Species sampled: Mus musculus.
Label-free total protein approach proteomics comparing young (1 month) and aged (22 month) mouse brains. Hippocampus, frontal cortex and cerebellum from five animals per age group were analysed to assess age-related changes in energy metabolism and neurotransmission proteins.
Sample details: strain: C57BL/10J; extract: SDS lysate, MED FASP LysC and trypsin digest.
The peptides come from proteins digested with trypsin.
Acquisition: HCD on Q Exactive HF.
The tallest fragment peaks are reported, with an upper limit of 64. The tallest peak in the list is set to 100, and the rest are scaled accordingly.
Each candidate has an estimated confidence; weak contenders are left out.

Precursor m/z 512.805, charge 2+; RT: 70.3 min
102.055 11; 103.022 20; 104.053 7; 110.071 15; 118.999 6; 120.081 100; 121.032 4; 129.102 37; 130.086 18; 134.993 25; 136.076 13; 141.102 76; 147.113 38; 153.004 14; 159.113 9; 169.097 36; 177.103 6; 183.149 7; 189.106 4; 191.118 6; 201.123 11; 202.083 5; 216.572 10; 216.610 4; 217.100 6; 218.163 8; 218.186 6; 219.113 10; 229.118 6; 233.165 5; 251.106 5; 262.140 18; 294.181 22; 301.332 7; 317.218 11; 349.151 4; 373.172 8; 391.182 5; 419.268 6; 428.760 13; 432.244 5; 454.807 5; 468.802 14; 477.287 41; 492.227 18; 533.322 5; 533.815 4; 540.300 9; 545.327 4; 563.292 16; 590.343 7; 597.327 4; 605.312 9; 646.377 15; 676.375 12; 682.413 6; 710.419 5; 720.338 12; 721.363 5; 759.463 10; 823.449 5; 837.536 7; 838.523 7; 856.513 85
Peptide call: APPLTLDGIK
Match confidence: 0.99
Competing matches: none
Chemical formula: C47H81N11O14 | Share of listed intensity explained: 43% | Residues whose order the peaks leave open: G8-I9
Fragment matches:
102.055 11 (unassigned); 103.022 20 (unassigned); 104.053 7 (unassigned); 110.071 15 (unassigned); 118.999 6 (unassigned); 120.081 100 (unassigned); 121.032 4 (unassigned); 129.102 37 (y1-H2O); 130.086 18 (y1-NH3); 134.993 25 (unassigned); 136.076 13 (unassigned); 141.102 76 (a2); 147.113 38 (y1); 153.004 14 (unassigned); 159.113 9 (unassigned); 169.097 36 (b2); 177.103 6 (unassigned); 183.149 7 (unassigned); 189.106 4 (unassigned); 191.118 6 (unassigned); 201.123 11 (unassigned); 202.083 5 (unassigned); 216.572 10 (unassigned); 216.610 4 (unassigned); 217.100 6 (unassigned); 218.163 8 (unassigned); 218.186 6 (unassigned); 219.113 10 (unassigned); 229.118 6 (unassigned); 233.165 5 (unassigned); 251.106 5 (unassigned); 262.140 18 (unassigned); 294.181 22 (unassigned); 301.332 7 (unassigned); 317.218 11 (y3); 349.151 4 (unassigned); 373.172 8 (unassigned); 391.182 5 (unassigned); 419.268 6 (unassigned); 428.760 13 (y8++); 432.244 5 (y4); 454.807 5 (unassigned); 468.802 14 (unassigned); 477.287 41 (y9++); 492.227 18 (unassigned); 533.322 5 (unassigned); 533.815 4 (unassigned); 540.300 9 (internal PLTLD); 545.327 4 (y5); 563.292 16 (unassigned); 590.343 7 (unassigned); 597.327 4 (internal PLTLDG); 605.312 9 (unassigned); 646.377 15 (y6); 676.375 12 (unassigned); 682.413 6 (unassigned); 710.419 5 (unassigned); 720.338 12 (unassigned); 721.363 5 (unassigned); 759.463 10 (y7); 823.449 5 (unassigned); 837.536 7 (unassigned); 838.523 7 (unassigned); 856.513 85 (y8)